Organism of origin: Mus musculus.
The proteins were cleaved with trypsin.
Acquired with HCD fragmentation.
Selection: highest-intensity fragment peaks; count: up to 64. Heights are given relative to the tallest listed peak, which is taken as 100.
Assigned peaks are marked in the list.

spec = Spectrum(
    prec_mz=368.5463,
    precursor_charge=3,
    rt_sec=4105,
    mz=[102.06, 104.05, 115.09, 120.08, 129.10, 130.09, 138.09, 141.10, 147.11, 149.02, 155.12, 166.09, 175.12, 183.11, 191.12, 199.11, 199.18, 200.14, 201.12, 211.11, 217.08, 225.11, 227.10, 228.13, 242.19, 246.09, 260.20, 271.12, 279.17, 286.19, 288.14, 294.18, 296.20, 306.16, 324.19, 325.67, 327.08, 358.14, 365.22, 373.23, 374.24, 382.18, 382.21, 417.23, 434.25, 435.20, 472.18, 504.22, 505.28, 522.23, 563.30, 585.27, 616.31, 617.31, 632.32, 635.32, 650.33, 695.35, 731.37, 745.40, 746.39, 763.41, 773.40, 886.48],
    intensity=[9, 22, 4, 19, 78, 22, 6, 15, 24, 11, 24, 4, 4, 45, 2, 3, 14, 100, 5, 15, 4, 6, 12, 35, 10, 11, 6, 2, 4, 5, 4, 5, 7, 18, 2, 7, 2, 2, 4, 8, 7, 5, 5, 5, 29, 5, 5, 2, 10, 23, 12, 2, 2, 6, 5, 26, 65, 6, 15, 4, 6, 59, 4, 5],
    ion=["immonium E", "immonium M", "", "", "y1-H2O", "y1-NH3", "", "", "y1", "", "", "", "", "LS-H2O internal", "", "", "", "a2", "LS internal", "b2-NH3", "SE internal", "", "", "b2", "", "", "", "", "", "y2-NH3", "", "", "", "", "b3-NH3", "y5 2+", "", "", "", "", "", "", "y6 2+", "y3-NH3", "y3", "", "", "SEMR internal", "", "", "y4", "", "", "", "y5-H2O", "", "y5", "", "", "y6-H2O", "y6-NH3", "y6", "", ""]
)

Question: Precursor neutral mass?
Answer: 1102.617 Da; that is (m/z − 1.00728) times 3.

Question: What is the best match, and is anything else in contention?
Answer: INILSEMRK
Confidence: 0.99
Likely co-fragmented peptide: LKMPEMNIK/3 at m/z 368.54, with b2 242.19, y2 260.20, b3 373.23, y3 374.24, y4 505.28, y6 731.37